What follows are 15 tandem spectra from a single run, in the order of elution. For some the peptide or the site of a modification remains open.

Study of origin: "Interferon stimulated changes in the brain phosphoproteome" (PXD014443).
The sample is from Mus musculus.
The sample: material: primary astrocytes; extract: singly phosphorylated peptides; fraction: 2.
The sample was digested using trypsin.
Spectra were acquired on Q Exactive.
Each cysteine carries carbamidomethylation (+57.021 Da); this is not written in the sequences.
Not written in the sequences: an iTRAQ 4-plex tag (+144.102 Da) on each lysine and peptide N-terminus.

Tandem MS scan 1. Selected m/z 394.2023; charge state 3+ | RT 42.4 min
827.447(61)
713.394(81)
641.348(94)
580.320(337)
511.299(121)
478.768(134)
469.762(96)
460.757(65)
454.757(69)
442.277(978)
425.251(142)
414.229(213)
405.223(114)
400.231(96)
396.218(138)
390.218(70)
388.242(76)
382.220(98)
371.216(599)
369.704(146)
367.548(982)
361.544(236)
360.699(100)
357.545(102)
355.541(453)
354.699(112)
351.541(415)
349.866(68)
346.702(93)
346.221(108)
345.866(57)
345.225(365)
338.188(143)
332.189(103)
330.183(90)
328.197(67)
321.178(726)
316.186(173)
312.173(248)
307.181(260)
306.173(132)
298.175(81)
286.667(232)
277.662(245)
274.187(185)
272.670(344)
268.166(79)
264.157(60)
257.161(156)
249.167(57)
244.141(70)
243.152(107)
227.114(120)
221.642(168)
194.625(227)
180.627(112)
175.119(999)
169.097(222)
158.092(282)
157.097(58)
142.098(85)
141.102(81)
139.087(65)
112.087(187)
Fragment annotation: 112.087: imm(R-NH3); 141.102: int(PA-CO); 158.092: y1-NH3; 169.097: int(PA); 175.119: y1; 194.625: b2^2+; 221.642: y4^2+; 243.152: b3^2+; 257.161: y2-NH3; 268.166: int(PAV); 274.187: y2; 277.662: b4-H2O^2+; 286.667: b4^2+; 321.178: b5-H3PO4^2+; 328.197: y3-NH3; 345.225: y3; 361.544: prec-H3PO4^3+; 369.704: b6-H3PO4^2+; 371.216: b2-NH3; 388.242: b2; 405.223: b7-H3PO4^2+; 425.251: y4-NH3; 442.277: y4; 454.757: b8-H3PO4^2+; 511.299: y5-H3PO4; 641.348: b5-H3PO4
Top candidate: SRPSS[+79.9663]PAVR [0.95]
Elemental formula: C43[13C]3H82N16[15N]O17P; Mass error: -2.7 ppm; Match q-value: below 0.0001; Residues the ladder does not order: S1-R2

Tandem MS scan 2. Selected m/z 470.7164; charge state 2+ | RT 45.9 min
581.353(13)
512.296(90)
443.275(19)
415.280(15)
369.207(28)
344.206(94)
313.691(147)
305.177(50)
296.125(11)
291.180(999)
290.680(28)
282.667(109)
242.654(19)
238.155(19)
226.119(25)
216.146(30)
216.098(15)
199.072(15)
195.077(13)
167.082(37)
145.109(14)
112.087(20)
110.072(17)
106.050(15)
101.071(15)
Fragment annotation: 101.071: imm(Q); 106.050: y1; 145.109: intact tag; 216.098: y2-H2O; 216.146: b1; 344.206: b2; 415.280: a3; 443.275: b3; 512.296: b4-H3PO4
Top candidate: AQVS[+79.9663]PQS [0.90]
Elemental formula: C33[13C]3H62N10[15N]O16P; Mass error: -0.2 ppm; Residues the ladder does not order: S4-Q6

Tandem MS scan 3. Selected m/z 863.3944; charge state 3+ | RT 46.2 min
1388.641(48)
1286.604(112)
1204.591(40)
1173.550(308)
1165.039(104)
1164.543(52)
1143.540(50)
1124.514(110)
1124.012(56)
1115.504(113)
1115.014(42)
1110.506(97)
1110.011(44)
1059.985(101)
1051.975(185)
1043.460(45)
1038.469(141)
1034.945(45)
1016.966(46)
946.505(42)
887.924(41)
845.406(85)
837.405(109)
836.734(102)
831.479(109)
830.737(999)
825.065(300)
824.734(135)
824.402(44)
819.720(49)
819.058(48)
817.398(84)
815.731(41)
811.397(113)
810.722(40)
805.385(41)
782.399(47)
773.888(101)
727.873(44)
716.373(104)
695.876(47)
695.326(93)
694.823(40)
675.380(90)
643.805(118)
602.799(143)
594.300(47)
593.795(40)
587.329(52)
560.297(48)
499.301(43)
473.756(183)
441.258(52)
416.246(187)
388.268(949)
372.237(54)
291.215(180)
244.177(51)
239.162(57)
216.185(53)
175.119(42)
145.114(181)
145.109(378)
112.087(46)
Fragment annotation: 112.087: imm(R-NH3); 145.109: intact tag; 216.185: a1; 244.177: b1; 291.215: y1; 372.237: b2; 388.268: y2; 416.246: y6^2+; 441.258: b3-H2O; 473.756: y7^2+; 499.301: y3-H2O; 587.329: b4; 593.795: y9-H2O^2+; 594.300: y9-H2O^2+ 13C; 602.799: y9^2+; 643.805: b10-H3PO4^2+; 675.380: y5; 694.823: y11-H3PO4^2+; 716.373: b5; 830.737: prec-H3PO4^3+; 831.479: y6; 845.406: b6; 887.924: y14-H3PO4^2+; 946.505: y7; 1051.975: b17-H3PO4^2+; 1059.985: y17-H3PO4^2+; 1124.012: y18-H3PO4^2+; 1124.514: y18-H3PO4^2+ 13C; 1204.591: y9; 1286.604: b10-H3PO4; 1388.641: y11-H3PO4
Top candidate: VQSQEETRS[+79.9663]DEEDRASEPK [0.80]; else VQSQEET[+79.9663]RSDEEDRASEPK [0.20]
Positional isomers that this scan does not fully resolve.

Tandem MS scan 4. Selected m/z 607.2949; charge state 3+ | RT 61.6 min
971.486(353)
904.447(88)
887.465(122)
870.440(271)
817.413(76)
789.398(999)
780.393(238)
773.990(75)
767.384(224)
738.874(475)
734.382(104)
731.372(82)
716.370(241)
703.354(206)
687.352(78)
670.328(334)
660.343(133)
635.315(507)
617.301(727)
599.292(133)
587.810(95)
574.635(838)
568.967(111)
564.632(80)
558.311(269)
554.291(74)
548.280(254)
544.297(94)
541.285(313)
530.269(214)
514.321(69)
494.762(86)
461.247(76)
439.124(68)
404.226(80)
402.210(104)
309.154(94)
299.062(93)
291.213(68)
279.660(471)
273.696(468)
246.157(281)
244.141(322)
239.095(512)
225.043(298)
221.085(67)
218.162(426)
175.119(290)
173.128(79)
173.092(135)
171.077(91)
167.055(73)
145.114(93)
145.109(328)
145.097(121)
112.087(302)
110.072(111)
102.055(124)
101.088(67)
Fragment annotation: 102.055: imm(E); 112.087: imm(R-NH3); 145.109: intact tag; 175.119: y1; 218.162: a1; 244.141: y2-H3PO4; 246.157: b1; 279.660: y5-H3PO4^2+; 404.226: b3; 461.247: b4; 494.762: y9-H3PO4^2+; 530.269: b5-H2O; 544.297: y10-H3PO4^2+; 548.280: b5; 558.311: y5-H3PO4; 574.635: prec-H3PO4^3+; 587.810: y11-H3PO4^2+; 617.301: b6-H2O; 635.315: b6; 687.352: y6-H3PO4; 703.354: y14-H3PO4^2+; 716.370: b7-H2O; 731.372: b14-NH3^2+; 734.382: b7; 738.874: y15-H3PO4^2+; 817.413: b8-H2O; 887.465: y8-H3PO4; 904.447: b9-H2O
Top candidate: TASGSSVTSLEGTRS[+79.9663]R [0.85]; else TASGSSVTSLEGT[+79.9663]RSR [0.10]
Positional isomers that this scan does not fully resolve.
Elemental formula: C66[13C]3H123N23[15N]O31P; Mass error: +1.9 ppm; Residues the ladder does not order: A2-S3, T8-S15

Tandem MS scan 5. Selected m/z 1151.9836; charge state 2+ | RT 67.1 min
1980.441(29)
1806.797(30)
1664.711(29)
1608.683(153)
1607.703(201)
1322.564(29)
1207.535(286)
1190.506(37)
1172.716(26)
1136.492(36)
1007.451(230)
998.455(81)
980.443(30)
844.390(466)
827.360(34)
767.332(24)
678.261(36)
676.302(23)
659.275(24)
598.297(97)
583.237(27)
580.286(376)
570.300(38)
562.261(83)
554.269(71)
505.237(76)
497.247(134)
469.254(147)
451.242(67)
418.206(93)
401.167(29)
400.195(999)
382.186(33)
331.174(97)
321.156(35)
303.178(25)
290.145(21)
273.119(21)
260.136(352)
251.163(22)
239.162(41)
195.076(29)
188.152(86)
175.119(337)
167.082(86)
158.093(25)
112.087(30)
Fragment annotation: 112.087: imm(R-NH3); 158.093: y1-NH3; 175.119: y1; 260.136: b1; 273.119: y2-NH3; 290.145: y2; 303.178: a2; 331.174: b2; 400.195: b3-H3PO4; 401.167: int(PSTD); 418.206: y4; 497.247: b4-H3PO4; 505.237: y5; 562.261: y6; 598.297: b5-H3PO4; 659.275: y7-NH3; 676.302: y7; 678.261: b5-H2O; 827.360: y9-NH3; 844.390: y9; 998.455: b9-H3PO4; 1007.451: y10; 1136.492: y11; 1190.506: y12-NH3; 1207.535: y12; 1322.564: y13; 1607.703: y16
Top candidate: DAS[+79.9663]PTPSTDAEYPANGSGADR [0.99]
Elemental formula: C88[13C]3H140N26[15N]O41P; Mass error: +0.8 ppm; Residues the ladder does not order: S3-T5, P6-T8, P13-A14, G18-A19

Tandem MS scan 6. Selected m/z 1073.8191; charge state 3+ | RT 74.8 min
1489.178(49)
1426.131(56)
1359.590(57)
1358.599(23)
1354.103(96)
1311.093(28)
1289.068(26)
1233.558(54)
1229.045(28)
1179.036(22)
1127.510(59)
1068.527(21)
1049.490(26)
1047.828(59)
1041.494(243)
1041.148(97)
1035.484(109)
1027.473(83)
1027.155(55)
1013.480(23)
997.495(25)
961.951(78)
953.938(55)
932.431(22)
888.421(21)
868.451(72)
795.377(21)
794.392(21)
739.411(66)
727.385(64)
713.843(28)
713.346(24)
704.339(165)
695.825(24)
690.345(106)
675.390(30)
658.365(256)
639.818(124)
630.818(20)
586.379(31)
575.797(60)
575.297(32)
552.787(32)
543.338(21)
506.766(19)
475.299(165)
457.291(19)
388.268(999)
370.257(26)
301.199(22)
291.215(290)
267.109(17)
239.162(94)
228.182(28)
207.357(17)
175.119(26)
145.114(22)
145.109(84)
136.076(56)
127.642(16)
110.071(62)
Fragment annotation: 110.071: imm(H); 136.076: imm(Y); 145.109: intact tag; 267.109: int(EH); 291.215: y1; 370.257: y2-H2O; 388.268: y2; 457.291: y3-H2O; 475.299: y3; 506.766: b7-H3PO4^2+; 543.338: b3; 575.297: b8-H3PO4^2+; 639.818: b9-H3PO4^2+; 658.365: b4; 704.339: b10-H3PO4^2+; 727.385: b5-H3PO4; 739.411: y5; 868.451: y6; 961.951: b15-H3PO4^2+; 997.495: y7; 1027.473: b16-H3PO4^2+; 1068.527: y8; 1127.510: b18-H3PO4^2+; 1358.599: b9-H2O; 1359.590: b9-NH3
Top candidate: IERDS[+79.9663]REHEEPTTSEMAEETYSPK [0.99]
Elemental formula: C125[13C]6H208N35[15N]2O53PS; Mass error: +1.1 ppm; Residues the ladder does not order: I1-R3, S5-M16, T20-Y21

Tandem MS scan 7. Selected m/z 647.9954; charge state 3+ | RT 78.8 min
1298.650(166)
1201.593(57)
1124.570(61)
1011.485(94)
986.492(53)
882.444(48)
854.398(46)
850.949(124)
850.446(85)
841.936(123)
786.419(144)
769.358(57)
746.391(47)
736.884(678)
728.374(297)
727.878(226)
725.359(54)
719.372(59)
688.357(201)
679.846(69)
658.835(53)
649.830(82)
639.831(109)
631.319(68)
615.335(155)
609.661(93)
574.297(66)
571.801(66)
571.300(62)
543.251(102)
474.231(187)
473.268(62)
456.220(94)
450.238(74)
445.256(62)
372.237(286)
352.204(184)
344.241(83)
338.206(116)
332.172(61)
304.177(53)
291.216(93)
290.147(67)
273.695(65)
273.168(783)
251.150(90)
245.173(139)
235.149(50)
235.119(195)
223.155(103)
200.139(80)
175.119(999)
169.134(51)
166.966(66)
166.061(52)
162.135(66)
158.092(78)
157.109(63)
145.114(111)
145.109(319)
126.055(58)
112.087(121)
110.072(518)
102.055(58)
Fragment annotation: 102.055: imm(E); 110.072: imm(H); 112.087: imm(R-NH3); 145.109: intact tag; 157.109: y1-H2O; 158.092: y1-NH3; 175.119: y1; 223.155: int(HI-CO); 235.119: int(PH); 245.173: a1; 251.150: int(HI); 273.168: b1; 290.147: y2; 332.172: int(PPH); 344.241: a2; 352.204: b5^2+; 372.237: b2; 445.256: int(PPHI); 450.238: y8-H3PO4^2+; 456.220: y4-H2O; 473.268: b7^2+; 474.231: y4; 543.251: y5-H3PO4; 571.300: y10-H3PO4^2+; 571.801: y10-H3PO4^2+ 13C; 574.297: int(PPHIE); 615.335: prec-H3PO4^3+; 639.831: y11-H3PO4^2+; 688.357: y12-H3PO4^2+; 736.884: y13-H3PO4^2+; 786.419: y14-H3PO4^2+
Top candidate: QVPPHIELSRS[+79.9663]PSDR [0.95]
Elemental formula: C77[13C]3H133N25[15N]O28P; Mass error: +2.7 ppm; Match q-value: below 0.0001; Residues the ladder does not order: P3-H5, I6-E7, L8-S11, P12-S13

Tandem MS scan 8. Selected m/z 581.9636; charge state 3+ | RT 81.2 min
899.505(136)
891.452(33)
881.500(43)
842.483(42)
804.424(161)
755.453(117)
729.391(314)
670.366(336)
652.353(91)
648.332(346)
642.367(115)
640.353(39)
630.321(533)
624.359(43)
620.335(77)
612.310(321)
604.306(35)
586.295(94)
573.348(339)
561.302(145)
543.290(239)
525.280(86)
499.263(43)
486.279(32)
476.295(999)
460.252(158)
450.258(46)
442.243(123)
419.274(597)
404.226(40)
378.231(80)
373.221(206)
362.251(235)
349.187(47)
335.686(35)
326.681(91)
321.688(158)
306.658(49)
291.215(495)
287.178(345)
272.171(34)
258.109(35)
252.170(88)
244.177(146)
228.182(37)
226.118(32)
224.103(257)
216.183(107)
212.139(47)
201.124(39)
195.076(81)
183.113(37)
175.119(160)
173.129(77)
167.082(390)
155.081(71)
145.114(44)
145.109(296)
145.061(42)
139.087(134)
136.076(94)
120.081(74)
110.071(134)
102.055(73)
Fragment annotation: 102.055: imm(E); 145.061: int(GS); 145.109: intact tag; 155.081: int(PG); 173.129: int(SI-CO); 183.113: int(SI-H2O); 201.124: int(SI); 216.183: a1; 244.177: b1; 287.178: y5^2+; 291.215: y1; 321.688: y6-H3PO4^2+; 362.251: y2; 373.221: b2; 378.231: y7-H3PO4^2+; 419.274: y3; 442.243: b3-H2O; 450.258: y9-H3PO4^2+; 460.252: b3; 476.295: y4; 543.290: b4-H2O; 561.302: b4; 573.348: y5; 620.335: a5; 630.321: b5-H2O; 642.367: y6-H3PO4; 648.332: b5; 729.391: b6-H2O; 755.453: y7-H3PO4; 804.424: b7; 842.483: y8-H3PO4; 891.452: b8; 899.505: y9-H3PO4
Top candidate: VESTSVGSIS[+79.9663]PGGAK [0.99]
Elemental formula: C65[13C]6H123N18[15N]2O28P; Mass error: -0.3 ppm; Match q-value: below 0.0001; Residues the ladder does not order: V6-G7, I9-S10

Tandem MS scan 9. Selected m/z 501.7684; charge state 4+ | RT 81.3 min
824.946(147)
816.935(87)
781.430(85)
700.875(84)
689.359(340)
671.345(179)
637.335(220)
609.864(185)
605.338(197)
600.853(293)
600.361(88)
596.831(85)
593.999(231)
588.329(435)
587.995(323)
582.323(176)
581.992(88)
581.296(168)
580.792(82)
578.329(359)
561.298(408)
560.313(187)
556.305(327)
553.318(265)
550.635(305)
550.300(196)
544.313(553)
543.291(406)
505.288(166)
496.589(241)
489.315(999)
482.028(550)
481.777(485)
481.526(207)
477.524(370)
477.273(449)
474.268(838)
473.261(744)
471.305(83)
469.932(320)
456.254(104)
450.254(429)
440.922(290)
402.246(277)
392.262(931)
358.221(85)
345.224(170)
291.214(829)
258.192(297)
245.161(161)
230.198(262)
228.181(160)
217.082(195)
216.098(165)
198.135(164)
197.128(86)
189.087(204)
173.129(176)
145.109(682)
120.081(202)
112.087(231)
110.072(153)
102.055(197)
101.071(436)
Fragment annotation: 101.071: imm(Q); 102.055: imm(E); 112.087: imm(R-NH3); 120.081: imm(F); 145.109: intact tag; 230.198: a1; 245.161: y3^2+; 258.192: b1; 291.214: y1; 345.224: b2; 392.262: y2; 450.254: b10^3+; 456.254: b3-H2O; 471.305: y3-H2O; 474.268: b3; 477.273: prec-H3PO4^4+; 477.524: prec-H3PO4^4+ 13C; 489.315: y3; 543.291: b4-H2O; 561.298: b4; 596.831: b9^2+; 671.345: b5-H2O; 689.359: b5; 781.430: y12-H3PO4^2+; 824.946: y13-H3PO4^2+
Top candidate: LSESQLSFRRS[+79.9663]PTK [0.95]; else LSESQLS[+79.9663]FRRSPTK [0.05]
Positional isomers that this scan does not fully resolve.
Elemental formula: C78[13C]6H143N24[15N]2O28P; Mass error: +0.0 ppm; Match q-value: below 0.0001; Residues the ladder does not order: L6-R9

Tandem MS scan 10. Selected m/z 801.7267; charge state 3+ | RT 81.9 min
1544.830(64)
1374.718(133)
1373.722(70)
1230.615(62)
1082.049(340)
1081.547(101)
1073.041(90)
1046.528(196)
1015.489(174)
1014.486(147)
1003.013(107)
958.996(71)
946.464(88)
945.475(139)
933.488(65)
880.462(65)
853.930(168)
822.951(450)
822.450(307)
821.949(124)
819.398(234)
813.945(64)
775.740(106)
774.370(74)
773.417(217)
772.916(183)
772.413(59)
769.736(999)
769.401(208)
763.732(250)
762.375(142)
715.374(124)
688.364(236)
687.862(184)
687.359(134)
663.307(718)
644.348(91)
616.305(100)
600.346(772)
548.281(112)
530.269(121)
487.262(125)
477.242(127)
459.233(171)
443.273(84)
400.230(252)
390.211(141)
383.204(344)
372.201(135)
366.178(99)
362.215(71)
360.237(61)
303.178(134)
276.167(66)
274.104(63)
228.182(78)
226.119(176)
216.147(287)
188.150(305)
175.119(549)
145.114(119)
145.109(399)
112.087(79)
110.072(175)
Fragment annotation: 112.087: imm(R-NH3); 145.109: intact tag; 175.119: y1; 188.150: a1; 216.147: b1; 226.119: int(PQ); 274.104: int(SAD); 303.178: b2; 360.237: int(SK); 362.215: a3; 372.201: b3-H2O; 383.204: y3-NH3; 390.211: b3; 400.230: y3; 459.233: b4-H2O; 477.242: b4; 487.262: y4; 530.269: b5-H2O; 548.281: b5; 600.346: y5; 663.307: b6; 687.359: y11-H3PO4^2+; 687.862: y11-H3PO4^2+ 13C; 688.364: y11-H3PO4^2+ 13C2; 715.374: y6; 762.375: b7; 772.413: y13-H3PO4^2+; 819.398: b8; 821.949: y14-H3PO4^2+; 1014.486: y9-H3PO4; 1015.489: y9-H3PO4 13C; 1373.722: y11-H3PO4
Top candidate: ASSSADVGISKS[+79.9663]TEDLSPQR [0.80]; else ASSSADVGIS[+79.9663]KSTEDLSPQR [0.10]; else ASSSADVGISKST[+79.9663]EDLSPQR [0.10]
Positional isomers that this scan does not fully resolve.

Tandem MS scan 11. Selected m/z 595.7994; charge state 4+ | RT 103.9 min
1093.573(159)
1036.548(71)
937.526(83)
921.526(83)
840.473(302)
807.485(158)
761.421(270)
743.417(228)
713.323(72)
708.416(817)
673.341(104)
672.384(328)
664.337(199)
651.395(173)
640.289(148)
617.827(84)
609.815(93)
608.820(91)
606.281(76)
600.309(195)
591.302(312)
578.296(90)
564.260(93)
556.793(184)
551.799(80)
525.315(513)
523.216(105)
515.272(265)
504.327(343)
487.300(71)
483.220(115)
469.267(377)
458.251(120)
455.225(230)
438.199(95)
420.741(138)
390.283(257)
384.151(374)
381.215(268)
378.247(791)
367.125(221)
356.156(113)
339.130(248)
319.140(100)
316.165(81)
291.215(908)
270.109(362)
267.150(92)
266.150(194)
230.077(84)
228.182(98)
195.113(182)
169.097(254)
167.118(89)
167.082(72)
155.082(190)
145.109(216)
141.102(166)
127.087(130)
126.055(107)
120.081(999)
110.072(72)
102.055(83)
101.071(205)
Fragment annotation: 101.071: imm(Q); 120.081: imm(F); 127.087: int(PG-CO); 141.102: int(PA-CO); 145.109: intact tag; 155.082: int(PG); 167.118: int(PP-CO); 169.097: int(PA); 195.113: int(PP); 266.150: int(PPA); 291.215: y1; 316.165: int(PAF); 378.247: y2; 381.215: b5-H3PO4^2+; 420.741: y6^2+; 458.251: b7-H3PO4^2+; 469.267: y7^2+; 515.272: b8-H3PO4^2+; 525.315: y3; 564.260: b8^2+; 591.302: prec-H2O^4+; 672.384: y4; 673.341: b11-H3PO4^2+; 713.323: b11-H2O^2+; 743.417: y5; 761.421: b5-H3PO4; 840.473: y6; 937.526: y7
Top candidate: MGSKS[+79.9663]PGNTSQPPAFFSK [0.85]; else MGS[+79.9663]KSPGNTSQPPAFFSK [0.10]
Positional isomers that this scan does not fully resolve.
Elemental formula: C94[13C]9H163N25[15N]3O32PS; Mass error: +1.1 ppm; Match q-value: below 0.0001; Residues the ladder does not order: M1-N8, T9-Q11

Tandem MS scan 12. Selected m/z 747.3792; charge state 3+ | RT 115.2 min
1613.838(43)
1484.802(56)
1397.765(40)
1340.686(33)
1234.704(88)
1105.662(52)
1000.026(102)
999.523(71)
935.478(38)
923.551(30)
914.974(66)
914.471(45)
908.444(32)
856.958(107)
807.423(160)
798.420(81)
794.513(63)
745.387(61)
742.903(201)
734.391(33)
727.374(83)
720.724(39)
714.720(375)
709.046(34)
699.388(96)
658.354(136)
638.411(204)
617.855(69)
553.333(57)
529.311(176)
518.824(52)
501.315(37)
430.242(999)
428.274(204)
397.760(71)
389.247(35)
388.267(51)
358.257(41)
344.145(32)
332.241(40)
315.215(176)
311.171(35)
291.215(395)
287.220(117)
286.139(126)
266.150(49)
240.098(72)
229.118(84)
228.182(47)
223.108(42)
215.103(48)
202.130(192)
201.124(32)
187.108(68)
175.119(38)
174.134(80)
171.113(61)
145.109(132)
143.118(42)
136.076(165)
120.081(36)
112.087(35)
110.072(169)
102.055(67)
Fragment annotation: 102.055: imm(E); 110.072: imm(H); 112.087: imm(R-NH3); 136.076: imm(Y); 145.109: intact tag; 174.134: a1; 187.108: int(DV-CO); 201.124: int(LD-CO); 202.130: b1; 215.103: int(DV); 229.118: int(LD); 287.220: a2; 291.215: y1; 315.215: b2; 344.145: int(DVE); 389.247: y5-NH3^2+; 397.760: y5^2+; 428.274: y2; 430.242: b3; 501.315: a4; 518.824: y7^2+; 529.311: b4; 553.333: y8-H3PO4^2+; 617.855: y9-H3PO4^2+; 638.411: y4; 658.354: b5; 699.388: y10-H3PO4^2+; 714.720: prec-H3PO4^3+; 727.374: b6-H2O; 742.903: y11-H3PO4^2+; 745.387: b6; 794.513: y5; 807.423: y12-H3PO4^2+; 856.958: y13-H3PO4^2+; 908.444: b7; 914.471: y14-H3PO4^2+; 914.974: y14-H3PO4^2+ 13C; 923.551: y6; 1105.662: y8-H3PO4; 1234.704: y9-H3PO4; 1397.765: y10-H3PO4; 1484.802: y11-H3PO4; 1613.838: y12-H3PO4
Top candidate: GLDVESYES[+79.9663]LERPLHK [0.99]
Elemental formula: C90[13C]6H155N24[15N]2O33P; Mass error: +1.3 ppm; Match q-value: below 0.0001; Residues the ladder does not order: E8-S9, P13-L14

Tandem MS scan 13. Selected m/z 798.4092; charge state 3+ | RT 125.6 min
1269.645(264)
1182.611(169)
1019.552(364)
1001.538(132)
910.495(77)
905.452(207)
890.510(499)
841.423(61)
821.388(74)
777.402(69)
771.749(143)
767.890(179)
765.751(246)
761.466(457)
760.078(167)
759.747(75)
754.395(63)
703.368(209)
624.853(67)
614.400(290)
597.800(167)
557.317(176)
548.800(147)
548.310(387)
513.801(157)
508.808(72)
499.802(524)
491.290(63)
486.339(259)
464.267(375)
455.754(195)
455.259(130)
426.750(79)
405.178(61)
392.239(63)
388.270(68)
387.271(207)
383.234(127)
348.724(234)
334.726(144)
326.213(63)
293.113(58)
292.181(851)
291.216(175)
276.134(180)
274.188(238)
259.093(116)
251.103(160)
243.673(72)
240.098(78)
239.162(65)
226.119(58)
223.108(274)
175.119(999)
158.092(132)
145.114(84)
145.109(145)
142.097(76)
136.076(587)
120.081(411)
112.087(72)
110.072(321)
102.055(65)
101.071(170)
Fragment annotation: 101.071: imm(Q); 102.055: imm(E); 112.087: imm(R-NH3); 120.081: imm(F); 136.076: imm(Y); 145.109: intact tag; 158.092: y1-NH3; 175.119: y1; 223.108: int(SY-CO); 243.673: y4^2+; 251.103: int(SY); 259.093: int(EE); 274.188: y2; 276.134: int(FQ); 292.181: b4-H3PO4^2+; 293.113: int(YE); 348.724: b5-H3PO4^2+; 387.271: y3; 392.239: b6-H3PO4^2+; 405.178: int(EFQ); 464.267: b8-H3PO4^2+; 486.339: y4; 513.801: b9-H3PO4^2+; 557.317: b10-H3PO4^2+; 614.400: y5; 703.368: b12-H3PO4^2+; 761.466: y6; 765.751: prec-H3PO4^3+; 767.890: b13-H3PO4^2+; 841.423: b14-H3PO4^2+; 890.510: y7; 905.452: b15-H3PO4^2+; 1001.538: y8-H2O; 1019.552: y8; 1182.611: y9; 1269.645: y10
Top candidate: RRGS[+79.9663]ISSGVSYEEFQVLVR [0.98]
Elemental formula: C98[13C]3H166N30[15N]O34P; Mass error: +1.5 ppm; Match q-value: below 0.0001; Residues the ladder does not order: R1-V9

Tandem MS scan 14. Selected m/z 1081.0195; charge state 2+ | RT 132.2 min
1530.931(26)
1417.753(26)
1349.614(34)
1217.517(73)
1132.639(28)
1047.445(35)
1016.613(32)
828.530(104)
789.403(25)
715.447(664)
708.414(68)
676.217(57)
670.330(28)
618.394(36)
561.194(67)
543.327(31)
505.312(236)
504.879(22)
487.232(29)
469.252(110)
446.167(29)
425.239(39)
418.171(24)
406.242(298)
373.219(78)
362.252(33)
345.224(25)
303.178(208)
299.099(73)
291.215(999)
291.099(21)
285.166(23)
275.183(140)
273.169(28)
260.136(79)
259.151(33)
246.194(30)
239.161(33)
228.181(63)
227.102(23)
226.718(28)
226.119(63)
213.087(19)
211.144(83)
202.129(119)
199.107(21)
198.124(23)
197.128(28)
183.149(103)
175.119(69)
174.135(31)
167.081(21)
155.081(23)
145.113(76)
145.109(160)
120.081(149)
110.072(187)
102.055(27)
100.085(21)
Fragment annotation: 120.081: imm(F); 145.109: intact tag; 174.135: a1; 183.149: int(LP-CO); 199.107: int(TP); 202.129: b1; 211.144: int(LP); 275.183: a2; 285.166: b2-H2O; 291.215: y1; 303.178: b2; 406.242: y2; 425.239: int(PLVD); 469.252: b4-H3PO4; 505.312: y3; 618.394: y4; 670.330: b7-H3PO4; 715.447: y5; 828.530: y6; 1016.613: y8; 1047.445: b10-H3PO4
Top candidate: GTPS[+79.9663]SGGFDDSTLPLVDK [0.70]; else GTPSS[+79.9663]GGFDDSTLPLVDK [0.25]
Positional isomers that this scan does not fully resolve.

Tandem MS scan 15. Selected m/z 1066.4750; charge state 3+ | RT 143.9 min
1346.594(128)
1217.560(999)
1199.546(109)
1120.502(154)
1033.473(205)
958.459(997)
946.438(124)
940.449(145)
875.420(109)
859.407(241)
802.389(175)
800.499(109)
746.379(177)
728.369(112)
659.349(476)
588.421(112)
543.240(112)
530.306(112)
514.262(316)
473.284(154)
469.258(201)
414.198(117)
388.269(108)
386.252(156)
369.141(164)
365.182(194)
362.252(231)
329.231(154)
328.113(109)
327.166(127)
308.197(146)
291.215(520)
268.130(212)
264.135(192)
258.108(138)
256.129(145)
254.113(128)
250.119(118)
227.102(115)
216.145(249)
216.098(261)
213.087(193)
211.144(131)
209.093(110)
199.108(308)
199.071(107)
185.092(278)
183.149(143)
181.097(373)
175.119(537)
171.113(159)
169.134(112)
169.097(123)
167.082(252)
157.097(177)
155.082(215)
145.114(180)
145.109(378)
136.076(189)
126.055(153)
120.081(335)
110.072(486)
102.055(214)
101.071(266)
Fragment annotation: 101.071: imm(Q); 102.055: imm(E); 120.081: imm(F); 145.109: intact tag; 157.097: int(PS-CO); 167.082: int(PS-H2O); 171.113: int(IG); 175.119: y1; 181.097: int(TP-H2O); 185.092: int(PS); 199.108: int(TP); 209.093: int(EP-H2O); 216.098: int(SQ); 216.145: b1; 227.102: int(EP); 258.108: int(QE); 329.231: b2; 386.252: b3; 414.198: int(PTSQ); 469.258: y3; 473.284: b4; 530.306: b5; 543.240: int(PTSQE); 659.349: b6; 728.369: b7-H2O; 746.379: b7; 802.389: y6; 859.407: y7; 875.420: b8; 946.438: y8; 958.459: b9-H3PO4; 1033.473: y9; 1120.502: y10; 1199.546: y11-H2O; 1217.560: y11; 1346.594: y12
Top candidate: AIGSGESET[+79.9663]PPSTPTSQEPSSSGGFEFFR [0.90]; else AIGSGESETPPST[+79.9663]PTSQEPSSSGGFEFFR [0.05]
Positional isomers that this scan does not fully resolve.
Elemental formula: C132[13C]3H202N34[15N]O53P; Mass error: +1.1 ppm; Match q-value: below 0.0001; Residues the ladder does not order: T9-Q17, G24-E26